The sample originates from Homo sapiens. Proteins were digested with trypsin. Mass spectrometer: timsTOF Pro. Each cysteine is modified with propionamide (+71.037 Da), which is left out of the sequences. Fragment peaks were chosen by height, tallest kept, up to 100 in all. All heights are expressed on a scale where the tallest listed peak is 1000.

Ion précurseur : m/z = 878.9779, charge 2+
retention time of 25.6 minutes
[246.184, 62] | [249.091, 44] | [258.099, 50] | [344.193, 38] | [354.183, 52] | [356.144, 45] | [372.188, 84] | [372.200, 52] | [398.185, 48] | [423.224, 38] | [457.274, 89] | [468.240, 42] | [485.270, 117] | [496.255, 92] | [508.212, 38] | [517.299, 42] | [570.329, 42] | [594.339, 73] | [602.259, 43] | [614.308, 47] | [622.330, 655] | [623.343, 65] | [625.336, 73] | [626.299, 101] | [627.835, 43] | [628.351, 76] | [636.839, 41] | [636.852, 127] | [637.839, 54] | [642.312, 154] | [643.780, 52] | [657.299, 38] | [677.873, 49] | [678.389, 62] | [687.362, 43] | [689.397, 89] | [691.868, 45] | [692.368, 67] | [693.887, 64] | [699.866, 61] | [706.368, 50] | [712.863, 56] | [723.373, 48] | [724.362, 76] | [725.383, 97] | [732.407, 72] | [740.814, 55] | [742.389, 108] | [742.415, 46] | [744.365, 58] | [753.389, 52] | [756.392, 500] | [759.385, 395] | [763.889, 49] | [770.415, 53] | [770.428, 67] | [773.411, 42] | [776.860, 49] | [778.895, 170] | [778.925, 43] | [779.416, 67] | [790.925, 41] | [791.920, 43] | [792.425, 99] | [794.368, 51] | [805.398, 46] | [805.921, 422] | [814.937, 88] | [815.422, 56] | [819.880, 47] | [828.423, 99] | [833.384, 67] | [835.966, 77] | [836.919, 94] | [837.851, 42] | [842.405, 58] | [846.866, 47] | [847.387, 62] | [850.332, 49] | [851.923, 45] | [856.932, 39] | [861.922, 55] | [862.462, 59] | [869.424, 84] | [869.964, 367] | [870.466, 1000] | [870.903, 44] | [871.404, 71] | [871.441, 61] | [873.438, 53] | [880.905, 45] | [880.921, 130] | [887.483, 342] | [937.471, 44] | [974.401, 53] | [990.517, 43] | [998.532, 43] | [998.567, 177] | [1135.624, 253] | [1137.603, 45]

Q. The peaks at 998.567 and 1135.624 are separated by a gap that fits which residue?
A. The two peaks differ by 137.057; this matches histidine (H), residue mass 137.059.

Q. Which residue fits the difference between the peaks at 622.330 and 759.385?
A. Difference 137.055, in line with histidine (H) (residue mass 137.059).

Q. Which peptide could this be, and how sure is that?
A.
  SLGNIHHKPGGGQVEVK	0.99

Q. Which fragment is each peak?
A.
870.466	y9
622.330	b6
756.392	b15^2+
805.921	b16^2+
759.385	b7
869.964	p-18^2+
887.483	b8
1135.624	y11
998.567	y10
485.270	b5
496.255	PGGGQV internal
457.274	y4-17
372.188	b4
594.339	a6
692.368	b14^2+ iso1
246.184	y2
770.415	y15-17^2+
354.183	b4-18
691.868	b14^2+
1137.603	b12-18
778.925	y15^2+
627.835	y12-18^2+
468.240	b5-17
773.411	y8
636.839	y12^2+
344.193	a4